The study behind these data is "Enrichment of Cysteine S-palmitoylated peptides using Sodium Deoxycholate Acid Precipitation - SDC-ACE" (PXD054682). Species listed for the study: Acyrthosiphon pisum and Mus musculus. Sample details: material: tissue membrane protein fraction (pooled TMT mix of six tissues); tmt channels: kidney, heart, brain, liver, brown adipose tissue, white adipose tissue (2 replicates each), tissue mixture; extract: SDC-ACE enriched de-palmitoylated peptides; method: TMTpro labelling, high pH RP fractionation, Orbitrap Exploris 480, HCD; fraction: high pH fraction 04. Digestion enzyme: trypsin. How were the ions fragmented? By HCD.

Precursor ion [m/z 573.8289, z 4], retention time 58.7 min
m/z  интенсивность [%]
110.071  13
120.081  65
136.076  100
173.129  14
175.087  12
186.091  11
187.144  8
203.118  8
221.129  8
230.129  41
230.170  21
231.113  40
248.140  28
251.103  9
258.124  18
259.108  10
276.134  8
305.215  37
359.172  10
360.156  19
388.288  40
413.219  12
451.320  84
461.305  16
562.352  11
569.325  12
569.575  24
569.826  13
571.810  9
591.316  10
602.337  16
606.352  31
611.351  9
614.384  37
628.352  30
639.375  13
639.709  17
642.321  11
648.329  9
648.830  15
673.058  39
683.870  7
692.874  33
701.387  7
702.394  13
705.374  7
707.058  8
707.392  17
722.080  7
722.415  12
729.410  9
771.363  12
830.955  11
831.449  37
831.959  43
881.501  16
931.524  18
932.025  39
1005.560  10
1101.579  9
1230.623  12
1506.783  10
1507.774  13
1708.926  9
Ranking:
1. QFTVK(tmtpro)EIREGADYK(tmtpro), probability 0.99
Modifications: a TMTpro tag on K5 and a TMTpro tag on K14; Theoretical neutral mass: 2291.2771 Da; Error: +4.1 ppm; Bonds covered: 10 of 13; Order taken from the database: R8-A11
Peaks accounted for: 120.081 [imm F]; 136.076 [imm Y]; 248.140 [a2]; 258.124 [b2-H2O]; 259.108 [b2-NH3]; 276.134 [b2]; 305.215 [tag ion]; 359.172 [b3-H2O]; 360.156 [b3-NH3]; 451.320 [y1]; 562.352 [internal-K(tmtpro)E]; 569.325 [prec-H2O⁴⁺]; 569.575 [prec-NH3⁴⁺]; 569.826 [prec-NH3⁴⁺ M+1]; 571.810 [y7²⁺]; 606.352 [y10³⁺]; 614.384 [y2]; 628.352 [y8²⁺]; 639.375 [y11³⁺]; 639.709 [y11³⁺ M+1]; 673.058 [y12³⁺]; 683.870 [y9-H2O²⁺]; 692.874 [y9²⁺]; 722.080 [y13³⁺]; 722.415 [y13³⁺ M+1]; 729.410 [y3]; 830.955 [b12-H2O²⁺]; 831.449 [b12-NH3²⁺]